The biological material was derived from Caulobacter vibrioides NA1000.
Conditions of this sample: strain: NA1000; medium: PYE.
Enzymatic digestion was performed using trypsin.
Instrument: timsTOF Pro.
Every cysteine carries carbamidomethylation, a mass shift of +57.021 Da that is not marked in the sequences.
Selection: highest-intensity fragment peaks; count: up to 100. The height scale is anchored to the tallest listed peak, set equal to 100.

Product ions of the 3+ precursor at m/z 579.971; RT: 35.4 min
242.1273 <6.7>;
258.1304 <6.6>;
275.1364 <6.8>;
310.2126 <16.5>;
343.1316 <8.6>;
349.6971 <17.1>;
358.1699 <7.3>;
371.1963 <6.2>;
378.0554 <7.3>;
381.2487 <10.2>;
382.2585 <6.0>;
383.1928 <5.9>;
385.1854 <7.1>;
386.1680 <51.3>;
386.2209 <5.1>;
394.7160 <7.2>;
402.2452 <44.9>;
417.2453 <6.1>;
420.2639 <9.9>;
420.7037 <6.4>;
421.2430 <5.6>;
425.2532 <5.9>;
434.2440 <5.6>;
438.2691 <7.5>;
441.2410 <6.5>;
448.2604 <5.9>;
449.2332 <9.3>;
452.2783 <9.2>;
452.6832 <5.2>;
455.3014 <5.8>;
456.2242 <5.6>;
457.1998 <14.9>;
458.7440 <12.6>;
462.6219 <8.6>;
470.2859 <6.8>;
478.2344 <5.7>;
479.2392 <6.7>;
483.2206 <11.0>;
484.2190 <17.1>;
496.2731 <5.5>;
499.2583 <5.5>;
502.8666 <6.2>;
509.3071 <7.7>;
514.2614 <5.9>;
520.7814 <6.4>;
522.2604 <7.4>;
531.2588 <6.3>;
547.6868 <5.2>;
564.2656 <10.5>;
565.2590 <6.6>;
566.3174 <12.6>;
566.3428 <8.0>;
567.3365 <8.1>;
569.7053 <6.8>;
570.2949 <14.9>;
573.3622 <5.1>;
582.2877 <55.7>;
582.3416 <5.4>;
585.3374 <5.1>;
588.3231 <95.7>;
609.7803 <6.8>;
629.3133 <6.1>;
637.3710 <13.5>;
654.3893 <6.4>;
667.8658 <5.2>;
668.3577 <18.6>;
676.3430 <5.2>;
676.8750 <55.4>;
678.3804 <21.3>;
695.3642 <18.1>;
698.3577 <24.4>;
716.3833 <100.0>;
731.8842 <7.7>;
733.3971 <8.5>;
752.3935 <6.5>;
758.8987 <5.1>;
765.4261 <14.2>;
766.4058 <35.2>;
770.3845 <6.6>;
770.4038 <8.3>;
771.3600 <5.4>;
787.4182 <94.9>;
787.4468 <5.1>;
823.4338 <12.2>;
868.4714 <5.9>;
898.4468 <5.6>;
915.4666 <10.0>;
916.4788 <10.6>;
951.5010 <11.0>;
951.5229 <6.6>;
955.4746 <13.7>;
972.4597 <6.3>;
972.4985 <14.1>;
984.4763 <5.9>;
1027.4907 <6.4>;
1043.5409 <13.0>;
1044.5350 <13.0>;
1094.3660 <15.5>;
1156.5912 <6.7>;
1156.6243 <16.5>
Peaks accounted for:
| m/z | ion |
|---|---|
| 310.21 | int. PVL |
| 358.17 | a4 |
| 381.25 | int. PVLA |
| 385.19 | int. GQAQ |
| 386.17 | b4 |
| 402.25 | y3 |
| 438.27 | int. QPVL |
| 478.23 | y8-NH3++ |
| 483.22 | b5 |
| 565.26 | b6-NH3 |
| 570.29 | y10-NH3++ |
| 582.29 | b6 |
| 588.32 | y4 |
| 668.36 | y12-NH3++ |
| 676.88 | y12++ |
| 695.36 | b7 |
| 716.38 | y5 |
| 766.41 | b8 |
| 770.40 | y6-NH3 |
| 787.42 | y6 |
| 823.43 | b9 |
| 898.45 | y7-NH3 |
| 915.47 | y7 |
| 951.50 | b10 |
| 955.47 | y8-NH3 |
| 972.50 | y8 |
| 1043.54 | y9 |
| 1044.54 | y9 isotope |
| 1156.62 | y10 |
Call: ADAQPVLAGQAQWLNR
Reliability: almost certain
Other candidates: n/a
Modified residues: none
Calculated monoisotopic mass: 1736.8958 Da
Matched intensity: 58%
Source protein: Peptidoglycan-associated lipoprotein (pal, A0A0H3CC28)
Organism: Caulobacter vibrioides
Precursor neutral mass: 1736.891 Da